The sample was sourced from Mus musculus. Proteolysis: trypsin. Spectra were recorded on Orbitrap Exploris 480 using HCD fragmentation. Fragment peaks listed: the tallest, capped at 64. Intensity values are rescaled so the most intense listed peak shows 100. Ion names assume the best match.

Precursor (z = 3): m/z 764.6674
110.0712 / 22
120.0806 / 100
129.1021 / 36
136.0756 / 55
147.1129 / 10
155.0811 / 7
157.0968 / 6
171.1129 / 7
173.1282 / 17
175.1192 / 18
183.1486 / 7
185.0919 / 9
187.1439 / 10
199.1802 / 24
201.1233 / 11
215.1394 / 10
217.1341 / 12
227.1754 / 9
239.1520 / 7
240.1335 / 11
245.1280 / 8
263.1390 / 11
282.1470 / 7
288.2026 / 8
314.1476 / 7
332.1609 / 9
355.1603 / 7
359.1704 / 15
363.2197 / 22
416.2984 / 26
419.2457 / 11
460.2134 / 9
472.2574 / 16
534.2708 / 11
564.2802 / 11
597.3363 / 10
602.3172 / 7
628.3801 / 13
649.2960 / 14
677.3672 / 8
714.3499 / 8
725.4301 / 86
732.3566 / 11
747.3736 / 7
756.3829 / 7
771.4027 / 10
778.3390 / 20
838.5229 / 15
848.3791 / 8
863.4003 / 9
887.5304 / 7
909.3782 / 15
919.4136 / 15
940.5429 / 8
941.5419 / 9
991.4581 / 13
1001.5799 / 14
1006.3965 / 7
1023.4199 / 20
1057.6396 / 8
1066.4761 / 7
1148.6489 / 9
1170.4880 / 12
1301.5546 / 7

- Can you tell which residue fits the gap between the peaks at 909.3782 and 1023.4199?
  A residue mass of 114.0429, that of asparagine (N), matches the observed gap of 114.0417.

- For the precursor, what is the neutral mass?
  2290.980 Da, which is the difference m/z − 1.00728 multiplied by 3.

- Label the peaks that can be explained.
  y1 175.1192
y2 288.2026
y3 419.2457
y4 534.2708
y5 649.2960
y6 778.3390
y7 909.3782
y8 1023.4199
y9 1170.4880
b6 732.3566
b7 863.4003
b8 991.4581
y8-NH3 1006.3965
b6-H2O 714.3499
imm. F 120.0806

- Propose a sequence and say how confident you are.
  1. KMEELTMQMFNMEDDMLR: 99%
Another precursor seems to contribute: LLPSFVSSENAFYLPPDLRK [z=3] - y1 147.1129, b2 227.1754, y3 416.2984, y5 628.3801, y6 725.4301, y8 1001.5799, y9 1148.6489